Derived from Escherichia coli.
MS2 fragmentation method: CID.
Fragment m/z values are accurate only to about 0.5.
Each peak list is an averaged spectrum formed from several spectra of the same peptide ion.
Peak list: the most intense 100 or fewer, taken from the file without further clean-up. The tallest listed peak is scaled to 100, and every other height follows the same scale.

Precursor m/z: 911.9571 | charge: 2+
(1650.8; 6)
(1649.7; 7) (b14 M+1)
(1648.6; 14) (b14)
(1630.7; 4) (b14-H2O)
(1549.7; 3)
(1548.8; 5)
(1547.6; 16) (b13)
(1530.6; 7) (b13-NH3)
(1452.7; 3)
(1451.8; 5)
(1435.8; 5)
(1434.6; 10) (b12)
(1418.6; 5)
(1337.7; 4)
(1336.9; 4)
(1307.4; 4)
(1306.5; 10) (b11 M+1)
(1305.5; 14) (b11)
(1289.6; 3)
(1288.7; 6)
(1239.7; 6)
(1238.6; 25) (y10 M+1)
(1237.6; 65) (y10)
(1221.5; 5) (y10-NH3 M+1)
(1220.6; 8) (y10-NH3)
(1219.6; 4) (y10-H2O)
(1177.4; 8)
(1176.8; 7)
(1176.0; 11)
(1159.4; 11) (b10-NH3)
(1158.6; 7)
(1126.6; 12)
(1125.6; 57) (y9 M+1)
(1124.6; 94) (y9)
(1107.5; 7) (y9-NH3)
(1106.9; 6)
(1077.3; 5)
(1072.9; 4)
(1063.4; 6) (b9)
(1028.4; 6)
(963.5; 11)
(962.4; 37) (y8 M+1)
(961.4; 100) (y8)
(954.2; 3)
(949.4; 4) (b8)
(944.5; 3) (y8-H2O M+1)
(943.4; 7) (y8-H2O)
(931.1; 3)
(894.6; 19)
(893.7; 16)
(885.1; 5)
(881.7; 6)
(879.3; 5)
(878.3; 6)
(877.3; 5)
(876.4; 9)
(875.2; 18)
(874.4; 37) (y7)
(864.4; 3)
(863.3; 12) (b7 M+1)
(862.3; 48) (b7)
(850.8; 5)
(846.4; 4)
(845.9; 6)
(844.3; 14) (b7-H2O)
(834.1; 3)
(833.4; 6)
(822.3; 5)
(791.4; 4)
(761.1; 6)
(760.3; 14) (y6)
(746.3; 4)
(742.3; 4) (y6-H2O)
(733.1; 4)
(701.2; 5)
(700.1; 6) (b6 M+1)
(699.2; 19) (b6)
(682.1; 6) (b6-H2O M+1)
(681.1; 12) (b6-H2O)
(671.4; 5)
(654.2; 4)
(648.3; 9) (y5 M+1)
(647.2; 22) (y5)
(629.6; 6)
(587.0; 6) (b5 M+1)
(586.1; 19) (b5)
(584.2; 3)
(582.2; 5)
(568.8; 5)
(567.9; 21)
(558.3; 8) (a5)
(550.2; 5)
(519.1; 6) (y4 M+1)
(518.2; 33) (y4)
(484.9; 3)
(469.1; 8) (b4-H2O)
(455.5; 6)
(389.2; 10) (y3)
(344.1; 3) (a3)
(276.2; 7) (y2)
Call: ELEDVLYSNLEELTR
Assignment confidence: 99%
Next best: n/a
Modifications: none
Chemical formula: C79H127N19O30
Theoretical neutral mass: 1821.8996 Da
Bond coverage: 10 of 14
Organism: Escherichia coli
Residues the ladder does not order: E1-V5